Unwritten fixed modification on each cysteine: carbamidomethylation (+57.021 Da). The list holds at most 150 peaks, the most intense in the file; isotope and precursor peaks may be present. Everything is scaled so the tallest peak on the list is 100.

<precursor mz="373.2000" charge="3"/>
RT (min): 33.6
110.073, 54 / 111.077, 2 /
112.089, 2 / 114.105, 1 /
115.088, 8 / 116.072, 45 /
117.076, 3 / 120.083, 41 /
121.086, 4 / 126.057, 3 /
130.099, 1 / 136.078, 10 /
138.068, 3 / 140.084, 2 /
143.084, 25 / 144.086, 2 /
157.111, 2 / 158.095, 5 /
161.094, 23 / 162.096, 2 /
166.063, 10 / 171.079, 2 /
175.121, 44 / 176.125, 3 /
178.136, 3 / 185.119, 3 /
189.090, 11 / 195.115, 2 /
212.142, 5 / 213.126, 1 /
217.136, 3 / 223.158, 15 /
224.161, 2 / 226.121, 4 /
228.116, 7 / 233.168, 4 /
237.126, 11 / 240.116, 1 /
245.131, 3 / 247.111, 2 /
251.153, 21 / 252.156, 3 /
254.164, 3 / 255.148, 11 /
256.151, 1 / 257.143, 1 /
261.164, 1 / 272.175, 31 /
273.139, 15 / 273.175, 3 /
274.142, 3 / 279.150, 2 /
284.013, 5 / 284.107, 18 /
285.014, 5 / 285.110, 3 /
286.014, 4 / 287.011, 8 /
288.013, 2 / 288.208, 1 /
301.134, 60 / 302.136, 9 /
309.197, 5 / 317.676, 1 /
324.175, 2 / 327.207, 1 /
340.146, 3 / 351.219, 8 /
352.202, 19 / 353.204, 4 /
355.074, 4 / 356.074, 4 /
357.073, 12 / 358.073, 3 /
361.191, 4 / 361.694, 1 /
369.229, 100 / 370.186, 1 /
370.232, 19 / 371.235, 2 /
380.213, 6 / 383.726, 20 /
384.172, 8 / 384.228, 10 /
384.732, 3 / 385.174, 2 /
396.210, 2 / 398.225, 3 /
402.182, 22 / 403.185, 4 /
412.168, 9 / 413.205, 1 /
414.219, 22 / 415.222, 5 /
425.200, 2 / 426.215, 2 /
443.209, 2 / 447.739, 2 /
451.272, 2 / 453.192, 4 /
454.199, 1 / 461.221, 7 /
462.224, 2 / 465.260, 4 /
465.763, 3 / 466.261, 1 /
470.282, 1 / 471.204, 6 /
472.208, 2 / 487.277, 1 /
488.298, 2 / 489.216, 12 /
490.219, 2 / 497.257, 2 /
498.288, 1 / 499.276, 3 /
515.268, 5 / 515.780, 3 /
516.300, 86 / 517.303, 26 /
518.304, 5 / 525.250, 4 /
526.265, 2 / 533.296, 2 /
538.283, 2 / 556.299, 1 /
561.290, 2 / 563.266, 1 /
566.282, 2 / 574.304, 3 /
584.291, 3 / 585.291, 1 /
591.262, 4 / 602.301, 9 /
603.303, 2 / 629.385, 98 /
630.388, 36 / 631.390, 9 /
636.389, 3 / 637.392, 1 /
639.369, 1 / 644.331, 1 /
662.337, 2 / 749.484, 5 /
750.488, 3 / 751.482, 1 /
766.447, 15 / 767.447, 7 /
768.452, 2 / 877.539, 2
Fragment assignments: imm H at 110.073 | imm H isotope at 111.077 | imm R-NH3 at 112.089 | imm F at 120.083 | imm F isotope at 121.086 | imm Y at 136.078 | y1-H2O+ at 157.111 | y1-NH3+ at 158.095 | a2+ at 161.094 | a2+ isotope at 162.096 | b2-H2O+ at 171.079 | y1+ at 175.121 | y1+ isotope at 176.125 | y3++ at 185.119 | b2+ at 189.090 | internal PP at 195.115 | internal FP-CO at 217.136 | internal HL-CO at 223.158 | internal HL-CO isotope at 224.161 | internal LF-CO at 233.168 | internal FP at 245.131 | internal HL at 251.153 | internal HL isotope at 252.156 | y2-H2O+ at 254.164 | y2-NH3+ at 255.148 | y6+++ at 256.151 | internal LF at 261.164 | y2+ at 272.175 | internal YH-CO at 273.139 | internal YH-CO isotope at 274.142 | internal YH at 301.134 | internal YH isotope at 302.136 | y3-H2O+ at 351.219 | y3-NH3+ at 352.202 | y3-NH3+ isotope at 353.204 | y3+ at 369.229 | y3+ isotope at 370.232 | y3+ 2nd isotope at 371.235 | y6++ at 383.726 | internal TYH-H2O at 384.172 | y6++ isotope at 384.228 | y6++ 2nd isotope at 384.732 | internal TYH-H2O isotope at 385.174 | internal HLF at 398.225 | internal TYH at 402.182 | internal TYH isotope at 403.185 | internal YHL at 414.219 | internal YHL isotope at 415.222 | a4+ at 461.221 | a4+ isotope at 462.224 | y7++ at 465.260 | y7++ isotope at 465.763 | y7++ 2nd isotope at 466.261 | b4-H2O+ at 471.204 | b4-H2O+ isotope at 472.208 | b4+ at 489.216 | b4+ isotope at 490.219 | y4-H2O+ at 498.288 | y4-NH3+ at 499.276 | internal TYHL at 515.268 | y8++ at 515.780 | y4+ at 516.300 | y4+ isotope at 517.303 | y4+ 2nd isotope at 518.304 | internal YHLF at 561.290 | a5+ at 574.304 | b5-H2O+ at 584.291 | b5-H2O+ isotope at 585.291 | b5+ at 602.301 | b5+ isotope at 603.303 | y5+ at 629.385 | y5+ isotope at 630.388 | y5+ 2nd isotope at 631.390 | y6+ at 766.447 | y6+ isotope at 767.447 | y6+ 2nd isotope at 768.452
Ranked matches:
- STYHLFPPR (confident, 99%)
Modified residues: none
Elemental formula: C53H76N14O13
Intensity explained: 77%
From protein: m7GpppX diphosphatase (DCPS, Q96C86)
Residues: 114-122
Neutral mass: 1116.578 Da

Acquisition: The sample is from Homo sapiens. Fragmentation was done with HCD.